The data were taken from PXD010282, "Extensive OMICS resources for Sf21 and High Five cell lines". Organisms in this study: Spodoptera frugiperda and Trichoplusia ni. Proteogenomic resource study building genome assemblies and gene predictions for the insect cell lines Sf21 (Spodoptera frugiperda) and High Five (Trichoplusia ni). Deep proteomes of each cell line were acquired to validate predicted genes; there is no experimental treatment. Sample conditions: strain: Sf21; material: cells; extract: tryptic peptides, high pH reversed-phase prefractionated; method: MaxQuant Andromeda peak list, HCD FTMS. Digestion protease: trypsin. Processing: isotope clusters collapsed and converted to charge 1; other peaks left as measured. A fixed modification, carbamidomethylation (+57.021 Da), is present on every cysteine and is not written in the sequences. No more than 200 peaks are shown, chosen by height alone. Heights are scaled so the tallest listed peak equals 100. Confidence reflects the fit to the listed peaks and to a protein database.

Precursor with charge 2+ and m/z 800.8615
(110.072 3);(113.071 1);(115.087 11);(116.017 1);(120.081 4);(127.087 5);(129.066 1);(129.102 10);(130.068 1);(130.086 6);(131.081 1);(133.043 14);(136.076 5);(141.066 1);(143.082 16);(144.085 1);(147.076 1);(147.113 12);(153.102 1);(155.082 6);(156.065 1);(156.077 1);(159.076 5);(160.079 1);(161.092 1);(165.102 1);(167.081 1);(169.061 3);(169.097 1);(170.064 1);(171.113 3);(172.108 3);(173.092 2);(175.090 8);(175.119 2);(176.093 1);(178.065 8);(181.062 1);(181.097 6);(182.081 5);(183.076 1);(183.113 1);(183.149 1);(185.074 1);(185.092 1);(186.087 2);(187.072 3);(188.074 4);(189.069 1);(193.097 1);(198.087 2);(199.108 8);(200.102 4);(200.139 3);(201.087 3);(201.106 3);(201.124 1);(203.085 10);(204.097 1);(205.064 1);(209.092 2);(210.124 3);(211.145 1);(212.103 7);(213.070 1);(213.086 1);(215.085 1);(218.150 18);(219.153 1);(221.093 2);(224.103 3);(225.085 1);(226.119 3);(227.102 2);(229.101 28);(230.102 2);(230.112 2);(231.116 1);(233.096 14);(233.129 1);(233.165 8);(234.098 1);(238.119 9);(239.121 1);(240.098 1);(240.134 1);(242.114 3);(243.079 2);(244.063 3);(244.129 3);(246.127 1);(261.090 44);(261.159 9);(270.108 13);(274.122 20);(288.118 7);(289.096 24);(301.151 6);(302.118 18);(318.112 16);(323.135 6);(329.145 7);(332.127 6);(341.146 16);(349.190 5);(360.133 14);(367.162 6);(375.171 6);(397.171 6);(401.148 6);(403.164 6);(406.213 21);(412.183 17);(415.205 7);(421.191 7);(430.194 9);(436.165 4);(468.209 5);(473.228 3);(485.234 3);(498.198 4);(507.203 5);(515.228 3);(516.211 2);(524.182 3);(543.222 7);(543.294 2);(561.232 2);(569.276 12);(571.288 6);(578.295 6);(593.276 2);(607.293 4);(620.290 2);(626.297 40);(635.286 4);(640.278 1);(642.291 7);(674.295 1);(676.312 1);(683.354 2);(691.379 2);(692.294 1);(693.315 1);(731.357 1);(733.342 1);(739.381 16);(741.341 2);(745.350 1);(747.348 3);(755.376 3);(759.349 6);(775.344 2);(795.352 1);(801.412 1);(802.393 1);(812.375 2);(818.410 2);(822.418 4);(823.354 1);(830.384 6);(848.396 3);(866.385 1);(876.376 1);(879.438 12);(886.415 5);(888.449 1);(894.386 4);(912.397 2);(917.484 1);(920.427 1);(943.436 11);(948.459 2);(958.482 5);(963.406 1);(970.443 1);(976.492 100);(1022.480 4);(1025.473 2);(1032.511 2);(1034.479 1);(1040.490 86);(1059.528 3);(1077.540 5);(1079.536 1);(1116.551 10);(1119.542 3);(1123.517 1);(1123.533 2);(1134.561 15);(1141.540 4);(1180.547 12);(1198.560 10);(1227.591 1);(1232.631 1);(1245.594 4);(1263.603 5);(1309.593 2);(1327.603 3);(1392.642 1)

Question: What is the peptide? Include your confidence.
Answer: {"AAMEGTPGM[Oxidation]IGYGMAK": "99%"}

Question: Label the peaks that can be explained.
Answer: a2 115.087; y1-H2O 129.102; y1-NH3 130.086; imm(Y) 136.076; b2 143.082; b2 M+1 144.085; y1 147.113; y2-H2O 200.139; y2-NH3 201.124; y2 218.150; y2 M+1 219.153; a3 246.127; EGT-H2O internal 270.108; b3 274.122; EGT internal 288.118; PGM[Oxidation] internal 302.118; MEG internal 318.112; AME internal 332.127; y3 349.190; a4 375.171; b4 403.164; y4 406.213; b6-H2O 543.222; b6 561.232; y5 569.276; y6 626.297; PGM[Oxidation]IGY internal 635.286; b7-H2O 640.278; y7 739.381; y8-CH4SO 822.418; y9-CH4SO 879.438; y8 886.415; y9 943.436; y10-CH4SO 976.492; y10 1040.490; y11-CH4SO 1077.540; y11-H2O 1123.533; y12-CH4SO 1134.561; y11 1141.540; y12-H2O 1180.547; y12 1198.560; y13-CH4SO 1263.603; y13-H2O 1309.593; y13 1327.603

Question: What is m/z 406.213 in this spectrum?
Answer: Ion: y4. m/z: 406.213. Corresponds to the last 4 residues (GMAK), charge 1+.